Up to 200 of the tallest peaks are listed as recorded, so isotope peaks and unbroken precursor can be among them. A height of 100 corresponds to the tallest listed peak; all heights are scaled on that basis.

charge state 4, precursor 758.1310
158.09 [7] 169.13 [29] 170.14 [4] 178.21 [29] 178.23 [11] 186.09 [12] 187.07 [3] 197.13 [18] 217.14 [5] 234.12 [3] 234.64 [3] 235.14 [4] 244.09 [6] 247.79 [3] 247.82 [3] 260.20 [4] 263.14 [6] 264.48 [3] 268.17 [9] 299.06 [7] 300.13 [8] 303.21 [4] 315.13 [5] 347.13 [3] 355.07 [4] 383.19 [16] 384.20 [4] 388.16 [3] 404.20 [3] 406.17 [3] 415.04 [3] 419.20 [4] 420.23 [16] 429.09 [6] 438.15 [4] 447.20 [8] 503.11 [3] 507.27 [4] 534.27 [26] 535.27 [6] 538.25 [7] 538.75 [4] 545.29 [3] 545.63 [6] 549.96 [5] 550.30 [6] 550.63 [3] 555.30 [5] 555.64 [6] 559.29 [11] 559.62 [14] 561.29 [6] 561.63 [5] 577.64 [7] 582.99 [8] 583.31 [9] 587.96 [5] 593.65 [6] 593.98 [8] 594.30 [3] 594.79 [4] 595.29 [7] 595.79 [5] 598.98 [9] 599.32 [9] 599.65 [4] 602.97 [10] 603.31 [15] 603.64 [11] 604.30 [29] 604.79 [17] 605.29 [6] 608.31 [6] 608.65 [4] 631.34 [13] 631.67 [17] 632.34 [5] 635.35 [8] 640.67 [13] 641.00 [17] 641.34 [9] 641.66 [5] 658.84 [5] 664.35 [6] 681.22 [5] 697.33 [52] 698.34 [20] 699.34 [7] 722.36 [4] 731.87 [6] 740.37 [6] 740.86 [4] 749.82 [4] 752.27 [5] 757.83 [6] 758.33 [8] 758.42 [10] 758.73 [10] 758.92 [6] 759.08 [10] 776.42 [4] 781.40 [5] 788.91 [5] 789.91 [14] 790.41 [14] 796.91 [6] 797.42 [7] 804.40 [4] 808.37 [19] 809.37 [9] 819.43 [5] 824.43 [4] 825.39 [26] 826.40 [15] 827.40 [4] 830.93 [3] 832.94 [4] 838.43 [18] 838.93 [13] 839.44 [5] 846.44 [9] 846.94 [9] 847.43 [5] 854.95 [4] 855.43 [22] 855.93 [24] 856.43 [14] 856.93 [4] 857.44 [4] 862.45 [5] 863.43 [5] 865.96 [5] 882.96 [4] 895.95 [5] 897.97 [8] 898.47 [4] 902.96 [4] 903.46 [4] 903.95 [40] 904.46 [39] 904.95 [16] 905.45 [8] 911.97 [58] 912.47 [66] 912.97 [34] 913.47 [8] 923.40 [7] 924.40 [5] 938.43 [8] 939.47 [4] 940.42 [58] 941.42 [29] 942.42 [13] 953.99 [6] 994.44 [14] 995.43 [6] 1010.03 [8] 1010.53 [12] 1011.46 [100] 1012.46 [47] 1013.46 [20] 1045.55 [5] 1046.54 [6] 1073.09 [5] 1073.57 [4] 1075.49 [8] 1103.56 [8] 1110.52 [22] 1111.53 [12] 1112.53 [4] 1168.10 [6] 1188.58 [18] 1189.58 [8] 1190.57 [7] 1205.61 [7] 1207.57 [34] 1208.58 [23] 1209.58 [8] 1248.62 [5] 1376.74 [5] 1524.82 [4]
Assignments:
y2 +IK 260.20
y3 +C(cam) 420.23
y4 +N 534.27
y5 +Y 697.33
y6 +Q 825.39
y7 +D 940.42
y8 +A 1011.46
y9 +V 1110.52
y10 +P 1207.57
y10++ 604.30
y17++ 1046.54
b2 +NA 186.09
b3 +N 300.13
b4 +F 447.20
b6 +KF 722.36
b8 +TD 938.43
b9 +H 1075.49
b9++ 538.25
b10 +L 1188.58
b10++ 594.79
b11++ +K 658.84
b12++ +Y 740.37
b13++ +V 789.91
b14++ +M 855.43
b15++ +L 911.97
b15+++ 608.31
b16+++ +P 640.67
b17++ +V 1010.03
b18++ +A 1045.55
b21++ +DQY 1248.62
y6-NH3 808.37
y7-NH3 923.40
y8-NH3 994.44
y10-NH3 1190.57
y10-H2O++ 595.29
y10-NH3++ 595.79
b15-H2O++ 902.96
a2 158.09
PV-CO internal 169.13
AD internal 187.07
PV internal 197.13
YV-CO internal 235.14
DQ internal 244.09
YV internal 263.14
PVA internal 268.17
ADQ internal 315.13
PVAD internal 383.19
NC(cam)I internal 388.16
YNC(cam) internal 438.15
PV-CO internal isotope 170.14
PVAD internal isotope 384.20
b9++ isotope 538.75
y10++ isotope 604.79
y10++ 2nd isotope 605.29
b15+++ isotope 608.65
b16+++ isotope 641.00
b16+++ 2nd isotope 641.34
y5 isotope 698.34
y5 2nd isotope 699.34
b13++ isotope 790.41
y6-NH3 isotope 809.37
y6 isotope 826.40
y6 2nd isotope 827.40
b14++ isotope 855.93
b14++ 2nd isotope 856.43
b14++ 3rd isotope 856.93
b15-H2O++ isotope 903.46
b15++ isotope 912.47
b15++ 2nd isotope 912.97
b15++ 3rd isotope 913.47
y7-NH3 isotope 924.40
y7 isotope 941.42
y7 2nd isotope 942.42
b17++ isotope 1010.53
y8 isotope 1012.46
y8 2nd isotope 1013.46
y9 isotope 1111.53
y9 2nd isotope 1112.53
b10 isotope 1189.58
y10 isotope 1208.58
y10 2nd isotope 1209.58
Possible identities:
1. NANFKFTDHLKYVMLPVADQYNC(cam)IK (99%)
Monoisotopic mass: 3028.4939 Da | Precursor mass error: +0.3 ppm | Matched intensity: 63% | Bonds covered: 20 of 24 | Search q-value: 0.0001 | Precursor neutral mass: 3028.495 Da | Order not fixed by the main ion series: N1-A2, K5-F6, T7-D8, I24-K25

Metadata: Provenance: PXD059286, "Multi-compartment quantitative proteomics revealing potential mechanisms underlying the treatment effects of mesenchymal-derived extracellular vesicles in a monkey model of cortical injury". The material is from Macaca mulatta. The proteins underwent trypsin digestion. Measured on Orbitrap Fusion Lumos (HCD).